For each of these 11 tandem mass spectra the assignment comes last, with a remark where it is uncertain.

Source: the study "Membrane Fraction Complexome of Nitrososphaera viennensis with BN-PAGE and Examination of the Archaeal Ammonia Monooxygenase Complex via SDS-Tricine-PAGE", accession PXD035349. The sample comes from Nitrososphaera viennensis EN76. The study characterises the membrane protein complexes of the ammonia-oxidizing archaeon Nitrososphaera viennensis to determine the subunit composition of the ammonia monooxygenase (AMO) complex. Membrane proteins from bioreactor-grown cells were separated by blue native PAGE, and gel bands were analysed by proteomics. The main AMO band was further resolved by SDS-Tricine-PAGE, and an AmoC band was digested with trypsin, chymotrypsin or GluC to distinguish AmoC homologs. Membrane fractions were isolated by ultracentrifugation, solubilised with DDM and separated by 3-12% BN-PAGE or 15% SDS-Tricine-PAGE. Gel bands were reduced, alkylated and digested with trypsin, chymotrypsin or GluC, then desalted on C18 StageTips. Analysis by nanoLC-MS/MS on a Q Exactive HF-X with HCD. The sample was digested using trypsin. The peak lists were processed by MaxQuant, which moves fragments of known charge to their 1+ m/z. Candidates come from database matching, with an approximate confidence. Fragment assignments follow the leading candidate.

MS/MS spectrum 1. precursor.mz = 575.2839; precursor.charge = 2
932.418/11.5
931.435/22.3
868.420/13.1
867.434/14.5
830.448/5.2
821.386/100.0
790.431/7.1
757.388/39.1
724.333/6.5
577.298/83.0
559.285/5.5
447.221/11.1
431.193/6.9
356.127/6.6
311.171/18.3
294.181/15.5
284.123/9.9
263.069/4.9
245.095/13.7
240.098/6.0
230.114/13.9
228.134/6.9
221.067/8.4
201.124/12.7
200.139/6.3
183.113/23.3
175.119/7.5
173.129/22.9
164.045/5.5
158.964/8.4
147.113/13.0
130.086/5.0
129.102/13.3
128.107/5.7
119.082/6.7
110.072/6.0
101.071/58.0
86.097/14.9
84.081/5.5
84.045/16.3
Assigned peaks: 147.113 = y1 +K; 294.181 = y2 +F; 577.298 = y5 +PGE; 724.333 = y6 +M(ox); 821.386 = y7 +P; 201.124 = b2 +VT; 129.102 = y1-H2O; 130.086 = y1-NH3; 559.285 = y5-H2O; 757.388 = y7-CH4SO; 931.435 = y8-H2O; 932.418 = y8-NH3; 183.113 = b2-H2O; 311.171 = b3-H2O; 173.129 = a2; 230.114 = int(TQ); 245.095 = int(PM(ox)); 284.123 = int(PGE); 431.193 = int(PGEF); 84.045 = E-H2O immonium; 84.081 = K-NH3 immonium; 101.071 = Q immonium
Possible identities:
  VTQPM(ox)PGEFK	confident
Error: -0.3 ppm
Explained intensity: 78%
Bond coverage: 6 of 9
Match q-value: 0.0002
Protein's organism: Nitrososphaera viennensis

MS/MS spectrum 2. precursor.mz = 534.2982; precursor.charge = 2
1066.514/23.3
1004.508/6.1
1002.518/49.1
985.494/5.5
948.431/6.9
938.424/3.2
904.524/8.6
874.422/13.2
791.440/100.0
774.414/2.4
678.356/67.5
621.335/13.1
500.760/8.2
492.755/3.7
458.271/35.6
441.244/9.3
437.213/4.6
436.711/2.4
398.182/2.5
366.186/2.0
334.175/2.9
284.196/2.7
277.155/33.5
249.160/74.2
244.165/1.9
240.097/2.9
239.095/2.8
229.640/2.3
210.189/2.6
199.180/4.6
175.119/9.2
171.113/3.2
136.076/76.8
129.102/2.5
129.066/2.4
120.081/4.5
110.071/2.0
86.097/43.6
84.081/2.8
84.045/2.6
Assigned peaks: 175.119 = y1 +R; 458.271 = y4 +PSV; 229.640 = y4 2+; 621.335 = y5 +Y; 678.356 = y6 +G; 791.440 = y7 +L; 904.524 = y8 +L; 277.155 = b2 +YL; 441.244 = y4-NH3; 774.414 = y7-NH3; 249.160 = a2; 171.113 = int(LG); 284.196 = int(LLG); 334.175 = int(LGY); 86.097 = L/I immonium; 136.076 = Y immonium
Possible identities:
  YLLGYPSVR	confident
Error: +0.7 ppm
Explained intensity: 75%
Bond coverage: 6 of 8
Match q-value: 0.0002
Protein's organism: Nitrososphaera viennensis

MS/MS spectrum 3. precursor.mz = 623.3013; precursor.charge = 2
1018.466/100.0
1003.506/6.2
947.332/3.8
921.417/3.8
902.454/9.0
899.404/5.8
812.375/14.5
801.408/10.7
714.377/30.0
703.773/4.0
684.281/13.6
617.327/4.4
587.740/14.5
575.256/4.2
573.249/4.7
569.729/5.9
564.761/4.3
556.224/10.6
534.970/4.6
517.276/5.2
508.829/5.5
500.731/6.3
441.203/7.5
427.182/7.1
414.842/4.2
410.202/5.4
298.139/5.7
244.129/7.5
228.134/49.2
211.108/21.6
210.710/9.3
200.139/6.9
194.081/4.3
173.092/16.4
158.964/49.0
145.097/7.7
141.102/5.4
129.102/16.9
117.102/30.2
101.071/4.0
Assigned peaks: 921.417 = y8; 1018.466 = y9 +P; 228.134 = b2 +VQ; 575.256 = y5-NH3; 500.731 = y9-H2O 2+; 564.761 = y10-H2O 2+; 211.108 = b2-NH3; 200.139 = a2; 298.139 = int(PAE); 427.182 = int(PAEE); 556.224 = int(PAEEE); 684.281 = int(PAEEEQ); 101.071 = Q immonium
Possible identities:
  VQPAEEEQKST	possible

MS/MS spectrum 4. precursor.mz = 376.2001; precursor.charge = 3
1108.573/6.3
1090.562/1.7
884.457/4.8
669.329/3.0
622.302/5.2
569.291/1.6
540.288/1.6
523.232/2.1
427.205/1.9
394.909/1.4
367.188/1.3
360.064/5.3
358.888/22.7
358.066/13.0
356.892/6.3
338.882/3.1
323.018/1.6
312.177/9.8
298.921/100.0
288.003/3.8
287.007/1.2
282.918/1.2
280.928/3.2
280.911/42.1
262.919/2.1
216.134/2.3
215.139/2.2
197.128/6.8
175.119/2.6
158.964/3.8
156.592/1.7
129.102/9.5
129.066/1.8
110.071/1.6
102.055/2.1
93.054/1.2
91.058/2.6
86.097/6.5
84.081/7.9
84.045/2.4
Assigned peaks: 175.119 = y1 +R; 312.177 = y2 +H; 156.592 = y2 2+; 427.205 = y3 +D; 540.288 = y4 +L; 669.329 = y5 +E; 884.457 = y7 +SK; 569.291 = b5-H2O; 102.055 = a1; 215.139 = a2; 84.045 = E-H2O immonium; 84.081 = K-NH3 immonium; 86.097 = L/I immonium; 110.071 = H immonium
Possible identities:
  EISKELDHR	probable
Error: +0.6 ppm
Explained intensity: 16%
Bond coverage: 6 of 8
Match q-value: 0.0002
Protein's organism: Nitrososphaera viennensis

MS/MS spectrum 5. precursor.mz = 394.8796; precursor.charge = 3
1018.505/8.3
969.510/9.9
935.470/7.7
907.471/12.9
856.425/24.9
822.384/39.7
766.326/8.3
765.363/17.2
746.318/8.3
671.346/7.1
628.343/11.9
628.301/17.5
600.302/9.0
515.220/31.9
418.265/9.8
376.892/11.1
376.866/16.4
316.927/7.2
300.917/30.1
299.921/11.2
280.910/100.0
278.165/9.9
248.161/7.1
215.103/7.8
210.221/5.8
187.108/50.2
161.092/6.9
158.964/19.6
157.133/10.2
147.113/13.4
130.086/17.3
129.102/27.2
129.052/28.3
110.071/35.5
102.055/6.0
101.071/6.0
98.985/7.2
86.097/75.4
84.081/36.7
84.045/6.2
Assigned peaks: 147.113 = y1 +K; 248.161 = y2 +T; 418.265 = y4 +GL; 278.165 = y5 2+ +H; 515.220 = b4; 628.301 = b5 +I; 765.363 = b6 +H; 822.384 = b7 +G; 935.470 = b8 +L; 129.102 = y1-H2O; 130.086 = y1-NH3; 1018.505 = b9-H2O; 907.471 = a8; 84.045 = E-H2O immonium; 84.081 = K-NH3 immonium; 86.097 = L/I immonium; 102.055 = E immonium; 110.071 = H immonium
Possible identities:
  DRNEIHGLTK	confident
Error: +1.4 ppm
Explained intensity: 49%
Bond coverage: 6 of 9
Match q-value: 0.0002
Protein's organism: Nitrososphaera viennensis

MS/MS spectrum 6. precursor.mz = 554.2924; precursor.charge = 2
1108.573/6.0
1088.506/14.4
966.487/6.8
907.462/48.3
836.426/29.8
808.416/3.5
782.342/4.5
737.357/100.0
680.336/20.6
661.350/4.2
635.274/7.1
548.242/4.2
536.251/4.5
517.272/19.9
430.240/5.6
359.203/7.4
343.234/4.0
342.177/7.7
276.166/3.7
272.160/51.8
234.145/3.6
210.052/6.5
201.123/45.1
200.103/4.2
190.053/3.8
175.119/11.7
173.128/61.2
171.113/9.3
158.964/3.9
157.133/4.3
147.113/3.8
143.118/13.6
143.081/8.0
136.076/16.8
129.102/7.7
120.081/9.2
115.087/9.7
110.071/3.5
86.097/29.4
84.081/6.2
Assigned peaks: 175.119 = y1 +R; 359.203 = y3 +PS; 430.240 = y4 +A; 517.272 = y5 +S; 680.336 = y6 +Y; 737.357 = y7 +G; 836.426 = y8 +V; 907.462 = y9 +A; 201.123 = b2 +SI; 272.160 = b3 +A; 342.177 = y3-NH3; 173.128 = a2; 143.118 = int(AV-CO); 171.113 = int(AV); 86.097 = L/I immonium; 136.076 = Y immonium
Possible identities:
  SIAVGYSAPSR	confident
Error: -1.6 ppm
Explained intensity: 78%
Bond coverage: 8 of 10
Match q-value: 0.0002
Protein's organism: Nitrososphaera viennensis

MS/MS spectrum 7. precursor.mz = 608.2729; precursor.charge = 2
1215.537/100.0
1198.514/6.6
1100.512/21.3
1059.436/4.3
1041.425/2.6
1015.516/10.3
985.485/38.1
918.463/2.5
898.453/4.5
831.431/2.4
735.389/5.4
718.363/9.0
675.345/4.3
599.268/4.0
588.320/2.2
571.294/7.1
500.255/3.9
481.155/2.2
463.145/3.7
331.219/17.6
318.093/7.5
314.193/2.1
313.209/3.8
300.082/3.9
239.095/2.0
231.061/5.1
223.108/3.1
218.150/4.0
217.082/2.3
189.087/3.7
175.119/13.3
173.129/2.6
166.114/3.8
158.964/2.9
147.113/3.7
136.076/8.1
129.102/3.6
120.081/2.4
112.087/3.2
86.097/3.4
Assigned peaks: 175.119 = y1 +R; 331.219 = y2 +R; 588.320 = y5 +AAD; 735.389 = y6 +F; 898.453 = y7 +Y; 985.485 = y8 +S; 1100.512 = y9 +D; 231.061 = b2 +DD; 318.093 = b3 +S; 481.155 = b4 +Y; 1041.425 = b9; 313.209 = y2-H2O; 314.193 = y2-NH3; 500.255 = y4-NH3; 571.294 = y5-NH3; 718.363 = y6-NH3; 300.082 = b3-H2O; 463.145 = b4-H2O; 599.268 = precursor-H2O 2+; 1215.537 = precursor; 112.087 = R-NH3 immonium; 120.081 = F immonium; 136.076 = Y immonium
Possible identities:
  DDSYFAADRR	confident
Error: -0.3 ppm
Explained intensity: 81%
Bond coverage: 7 of 9
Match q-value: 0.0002
Protein's organism: Nitrososphaera viennensis

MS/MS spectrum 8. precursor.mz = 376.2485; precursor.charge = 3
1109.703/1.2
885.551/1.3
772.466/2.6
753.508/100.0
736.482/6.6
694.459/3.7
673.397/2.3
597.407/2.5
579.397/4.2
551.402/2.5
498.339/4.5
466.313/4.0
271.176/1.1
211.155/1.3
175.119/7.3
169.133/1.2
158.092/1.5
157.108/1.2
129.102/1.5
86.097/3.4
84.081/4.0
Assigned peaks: 175.119 = y1 +R; 673.397 = y5; 772.466 = y6 +V; 885.551 = y7 +L; 157.108 = y1-H2O; 158.092 = y1-NH3; 169.133 = b3-H2O 2+; 84.081 = K-NH3 immonium; 86.097 = L/I immonium
Possible identities:
  KLLVEQIKR	probable
Error: +0.3 ppm
Explained intensity: 16%
Bond coverage: 4 of 8
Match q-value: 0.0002
Protein's organism: Nitrososphaera viennensis

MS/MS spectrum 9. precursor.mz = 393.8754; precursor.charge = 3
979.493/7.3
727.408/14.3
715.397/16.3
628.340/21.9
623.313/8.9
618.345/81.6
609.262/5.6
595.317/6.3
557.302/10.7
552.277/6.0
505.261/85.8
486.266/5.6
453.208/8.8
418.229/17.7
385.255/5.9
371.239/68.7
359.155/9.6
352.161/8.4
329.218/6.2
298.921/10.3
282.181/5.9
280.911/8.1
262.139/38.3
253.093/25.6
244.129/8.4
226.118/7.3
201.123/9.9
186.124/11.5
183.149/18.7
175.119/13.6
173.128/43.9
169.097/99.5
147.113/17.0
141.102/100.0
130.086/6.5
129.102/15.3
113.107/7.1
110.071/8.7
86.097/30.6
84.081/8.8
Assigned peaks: 175.119 = y1 +R; 371.239 = y3 +PV; 186.124 = y3 2+; 486.266 = y4 +D; 557.302 = y5 +A; 628.340 = y6 +A; 727.408 = y7 +V; 979.493 = y9 +DH; 201.123 = b2 +SL; 453.208 = b4 +DH; 552.277 = b5 +V; 623.313 = b6 +A; 173.128 = a2; 595.317 = a6; 352.161 = int(DHV); 86.097 = L/I immonium; 110.071 = H immonium
Possible identities:
  SLDHVAADPVR	confident
Error: -0.0 ppm
Explained intensity: 32%
Bond coverage: 7 of 10
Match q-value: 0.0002
Protein's organism: Nitrososphaera viennensis

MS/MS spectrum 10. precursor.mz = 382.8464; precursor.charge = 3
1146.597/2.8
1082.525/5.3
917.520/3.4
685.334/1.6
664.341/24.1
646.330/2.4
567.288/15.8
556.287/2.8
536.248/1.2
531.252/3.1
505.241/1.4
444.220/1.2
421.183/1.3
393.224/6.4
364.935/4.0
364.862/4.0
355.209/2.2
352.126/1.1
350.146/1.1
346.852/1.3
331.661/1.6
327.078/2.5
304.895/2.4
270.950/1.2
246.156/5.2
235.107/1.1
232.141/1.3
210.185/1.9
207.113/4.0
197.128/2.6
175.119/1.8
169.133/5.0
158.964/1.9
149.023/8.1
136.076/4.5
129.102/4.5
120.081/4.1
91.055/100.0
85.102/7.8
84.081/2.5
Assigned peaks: 175.119 = y1 +R; 246.156 = y2 +A; 393.224 = y3 +F; 556.287 = y4 +Y; 685.334 = y5 +E; 84.081 = K-NH3 immonium; 120.081 = F immonium; 136.076 = Y immonium
Possible identities:
  M(ox)GEKEYFAR	probable
Error: -0.2 ppm
Explained intensity: 12%
Bond coverage: 5 of 8
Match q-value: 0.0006
Protein's organism: Nitrososphaera viennensis

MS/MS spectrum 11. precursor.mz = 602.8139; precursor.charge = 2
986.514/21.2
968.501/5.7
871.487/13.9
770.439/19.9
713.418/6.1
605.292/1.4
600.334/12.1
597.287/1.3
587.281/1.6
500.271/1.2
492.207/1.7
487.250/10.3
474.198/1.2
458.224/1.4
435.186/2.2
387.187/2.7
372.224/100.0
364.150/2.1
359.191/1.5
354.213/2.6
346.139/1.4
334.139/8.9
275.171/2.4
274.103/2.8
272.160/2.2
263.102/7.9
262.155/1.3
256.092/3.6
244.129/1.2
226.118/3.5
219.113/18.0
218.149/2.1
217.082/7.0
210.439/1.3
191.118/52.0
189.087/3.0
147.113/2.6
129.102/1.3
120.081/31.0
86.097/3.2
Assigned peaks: 147.113 = y1 +K; 218.149 = y2 +A; 275.171 = y3 +G; 372.224 = y4 +P; 487.250 = y5 +D; 600.334 = y6 +I; 713.418 = y7 +L; 770.439 = y8 +G; 871.487 = y9 +T; 986.514 = y10 +D; 219.113 = b2 +AF; 334.139 = b3 +D; 435.186 = b4 +T; 492.207 = b5 +G; 605.292 = b6 +L; 129.102 = y1-H2O; 354.213 = y4-H2O; 968.501 = y10-H2O; 474.198 = b5-H2O; 587.281 = b6-H2O; 191.118 = a2; 189.087 = int(DT-CO); 217.082 = int(DT); 226.118 = int(PGA); 256.092 = int(DTG-H2O); 263.102 = int(FD); 272.160 = int(TGL); 274.103 = int(DTG); 346.139 = int(FDT-H2O); 364.150 = int(FDT); 387.187 = int(DTGL); 86.097 = L/I immonium; 120.081 = F immonium
Possible identities:
  AFDTGLIDPGAK	confident
Error: -0.3 ppm
Explained intensity: 98%
Bond coverage: 10 of 11
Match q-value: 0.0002
Protein's organism: Nitrososphaera viennensis